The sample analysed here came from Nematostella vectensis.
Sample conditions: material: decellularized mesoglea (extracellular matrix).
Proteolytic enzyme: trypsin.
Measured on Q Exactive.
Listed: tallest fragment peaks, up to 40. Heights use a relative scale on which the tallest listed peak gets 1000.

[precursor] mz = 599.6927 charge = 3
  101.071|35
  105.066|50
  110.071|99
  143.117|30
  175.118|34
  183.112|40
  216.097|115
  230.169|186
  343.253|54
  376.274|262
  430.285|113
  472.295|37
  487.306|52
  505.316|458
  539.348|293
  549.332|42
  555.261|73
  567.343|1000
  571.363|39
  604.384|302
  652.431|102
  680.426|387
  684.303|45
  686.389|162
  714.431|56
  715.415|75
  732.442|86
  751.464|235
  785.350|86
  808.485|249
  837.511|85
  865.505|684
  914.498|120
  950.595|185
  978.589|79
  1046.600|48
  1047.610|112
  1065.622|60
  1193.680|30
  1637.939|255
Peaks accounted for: 101.071 (immonium Q); 110.071 (immonium H); 216.097 (SQ internal); 230.169 (intact tag); 343.253 (b1); 376.274 (y1); 430.285 (b2); 487.306 (y2-H2O); 505.316 (y2); 539.348 (a3); 549.332 (b3-H2O); 567.343 (b3); 604.384 (y3); 652.431 (a4); 680.426 (b4); 714.431 (y4-H2O); 715.415 (y4-NH3); 732.442 (y4); 751.464 (b5); 808.485 (b6); 837.511 (a7); 865.505 (b7); 950.595 (a8); 978.589 (b8); 1046.600 (y8); 1047.610 (b9-H2O); 1065.622 (b9); 1193.680 (b10)
Suggested sequence: [TMT6plex]-ISHLAGGISQVEK[TMT6plex]
Confidence: very strong
Other possibilities: none in contention
Modified residues: a TMT 6/10/11-plex tag on the N-terminus and a TMT 6/10/11-plex tag on K13 | Theoretical neutral mass: 1796.0562 Da | Mass error: +0.1 ppm | Intensity explained: 85% | Cleavages seen: 12 of 12 | From protein: T-complex protein 1 subunit delta (NEMVEDRAFT_v1g176357, A7T288) | Protein positions: 179-191 | Residues whose order the peaks leave open: none